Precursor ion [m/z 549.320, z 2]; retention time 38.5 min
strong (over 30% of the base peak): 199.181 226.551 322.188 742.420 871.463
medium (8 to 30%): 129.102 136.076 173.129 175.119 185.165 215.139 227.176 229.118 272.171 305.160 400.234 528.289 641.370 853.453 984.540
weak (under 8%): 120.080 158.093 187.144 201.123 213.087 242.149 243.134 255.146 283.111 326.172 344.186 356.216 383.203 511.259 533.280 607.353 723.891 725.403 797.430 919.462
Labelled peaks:
  871.46 y7+
  199.18 a2+
  742.42 y6+
  227.18 b2+
  175.12 y1+
  528.29 y4+
  272.17 y2+
  641.37 y5+
  400.23 y3+
  853.45 y7-H2O+
  984.54 y8+
  215.14 int TL
  243.13 int LE
  255.15 y2-NH3+
  158.09 y1-NH3+
  511.26 y4-NH3+
  187.14 int TL-CO
  383.20 y3-NH3+
  242.15 int LQ
  356.22 b3+
  725.40 y6-NH3+
Potential peptides:
1) LLETLQQPR (confidence 99%)
Modified residues: none
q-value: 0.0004

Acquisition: Derived from Fomitopsis pinicola. Proteolysis: trypsin. Acquisition instrument: Orbitrap Exploris 480.